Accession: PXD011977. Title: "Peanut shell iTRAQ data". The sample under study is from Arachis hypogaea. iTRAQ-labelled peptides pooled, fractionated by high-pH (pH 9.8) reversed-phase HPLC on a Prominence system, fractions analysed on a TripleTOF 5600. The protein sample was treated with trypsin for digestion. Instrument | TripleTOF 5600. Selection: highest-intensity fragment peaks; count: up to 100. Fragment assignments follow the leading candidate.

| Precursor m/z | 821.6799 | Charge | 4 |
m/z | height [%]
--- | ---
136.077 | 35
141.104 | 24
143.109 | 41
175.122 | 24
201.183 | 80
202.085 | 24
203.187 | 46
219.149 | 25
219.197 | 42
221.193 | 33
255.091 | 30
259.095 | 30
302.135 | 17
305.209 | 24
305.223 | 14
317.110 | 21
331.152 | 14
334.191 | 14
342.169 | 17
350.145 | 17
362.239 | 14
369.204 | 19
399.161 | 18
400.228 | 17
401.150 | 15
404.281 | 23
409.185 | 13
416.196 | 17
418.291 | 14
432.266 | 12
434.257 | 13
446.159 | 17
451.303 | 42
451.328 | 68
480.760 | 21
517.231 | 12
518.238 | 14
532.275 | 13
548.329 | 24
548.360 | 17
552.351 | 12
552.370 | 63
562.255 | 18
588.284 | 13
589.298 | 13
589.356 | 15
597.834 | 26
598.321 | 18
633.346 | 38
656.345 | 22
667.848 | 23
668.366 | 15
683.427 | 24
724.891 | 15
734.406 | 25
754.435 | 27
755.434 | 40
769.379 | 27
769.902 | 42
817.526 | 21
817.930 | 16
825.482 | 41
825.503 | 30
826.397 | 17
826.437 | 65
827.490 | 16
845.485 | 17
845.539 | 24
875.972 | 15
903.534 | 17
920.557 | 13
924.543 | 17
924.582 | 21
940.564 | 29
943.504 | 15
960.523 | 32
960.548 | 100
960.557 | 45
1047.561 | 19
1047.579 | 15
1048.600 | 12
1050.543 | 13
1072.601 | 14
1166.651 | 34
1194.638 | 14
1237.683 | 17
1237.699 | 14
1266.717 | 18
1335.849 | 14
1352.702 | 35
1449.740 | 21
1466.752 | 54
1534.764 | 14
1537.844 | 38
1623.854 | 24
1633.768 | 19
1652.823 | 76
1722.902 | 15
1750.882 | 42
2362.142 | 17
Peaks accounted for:
552.37,y2 +TK(+304.21)
754.44,y4 +AM
825.48,y5 +A
924.54,y6 +V
960.55,b6
1047.58,b7 +S
1194.64,b8 +F
597.83,b8^2
633.35,b9^2 +A
1352.70,b10 +S
1466.75,b11 +N
826.44,b13^2 +AN
1750.88,b14 +V
875.97,b14^2
827.49,b5-H2O
943.50,b6-NH3
667.85,b10-H2O^2
1449.74,b11-NH3
1166.65,a8
1722.90,a14
302.14,internal-VN(+0.98)S
Sequence: (+304.21)-SRPTVN(+0.98)SFASNANVFNSNFVAAMTK(+304.21) - 0.95
Formula: C130[13C]14H227N39[15N]2O44S | Calculated monoisotopic mass: 3282.6917 Da | Cleavages seen: 12 of 24 | Measured neutral mass: 3282.690 Da